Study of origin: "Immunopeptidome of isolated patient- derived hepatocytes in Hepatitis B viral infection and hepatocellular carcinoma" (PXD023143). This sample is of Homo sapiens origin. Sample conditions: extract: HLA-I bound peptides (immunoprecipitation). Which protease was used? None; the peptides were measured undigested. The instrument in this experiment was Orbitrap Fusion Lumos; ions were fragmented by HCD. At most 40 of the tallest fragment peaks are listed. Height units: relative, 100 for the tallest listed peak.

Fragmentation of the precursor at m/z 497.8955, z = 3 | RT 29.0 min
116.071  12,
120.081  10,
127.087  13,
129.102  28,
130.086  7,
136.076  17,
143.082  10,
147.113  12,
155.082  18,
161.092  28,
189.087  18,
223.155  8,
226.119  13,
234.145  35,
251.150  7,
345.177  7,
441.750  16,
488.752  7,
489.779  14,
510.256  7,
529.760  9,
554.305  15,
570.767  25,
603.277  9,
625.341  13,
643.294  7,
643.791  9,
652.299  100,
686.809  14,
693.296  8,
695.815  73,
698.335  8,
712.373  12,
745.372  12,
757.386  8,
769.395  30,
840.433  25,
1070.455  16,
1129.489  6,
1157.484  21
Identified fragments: y1 +K at 147.113, y2 +S at 234.145, y4 +FE at 510.256, y6 +ST at 698.335, y10 2+ at 570.767, y11 2+ +Y at 652.299, y12 2+ +S at 695.815, b2 +TS at 189.087, b10 at 1129.489, y1-H2O at 129.102, y1-NH3 at 130.086, y3-H2O at 345.177, y11-H2O 2+ at 643.294, y11-NH3 2+ at 643.791, y12-H2O 2+ at 686.809, a2 at 161.092, immonium F at 120.081, immonium Y at 136.076
Candidate peptides: {"TSYNRGDSTFESK": "99%"}
Monoisotopic mass: 1490.6638 Da | Precursor error: +0.6 ppm | Explained intensity: 58% | Cleavages seen: 8 of 12 | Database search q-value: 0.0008 | Residues the ladder does not order: N4-D7, S8-T9